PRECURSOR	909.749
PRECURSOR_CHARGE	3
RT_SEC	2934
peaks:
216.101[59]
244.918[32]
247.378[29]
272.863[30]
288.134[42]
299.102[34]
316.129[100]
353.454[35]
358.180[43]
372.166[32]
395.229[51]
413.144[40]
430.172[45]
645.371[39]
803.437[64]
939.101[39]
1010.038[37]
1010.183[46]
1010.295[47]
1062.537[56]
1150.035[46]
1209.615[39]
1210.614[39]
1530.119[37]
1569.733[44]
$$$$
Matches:
1. WENPLM[Oxidation]GWQSSADFMQGTHLTFK (0.90)
Modifications: oxidation on M6 | Molecular formula: C123H175N31O36S2 | Monoisotopic mass: 2726.2257 Da | Matched intensity: 57% | Cleavages seen: 8 of 22 | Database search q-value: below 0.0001 | Species: Chaetomium thermophilum
Peak labels:
288.13,a2
316.13,b2
358.18,PLM[Oxidation] internal
372.17,GWQ internal
395.23,y3
413.14,b3-NH3
430.17,b3
645.37,y5
803.44,y7
1062.54,y9
1209.62,y10
1210.61,y10 M+1
1569.73,y14

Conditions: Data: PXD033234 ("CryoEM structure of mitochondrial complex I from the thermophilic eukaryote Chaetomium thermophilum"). The sample material stems from Thermochaetoides thermophila. The sample: material: purified mitochondrial complex I. The digesting enzyme was trypsin. MS2 spectra: HCD, acquired on Orbitrap Fusion Lumos.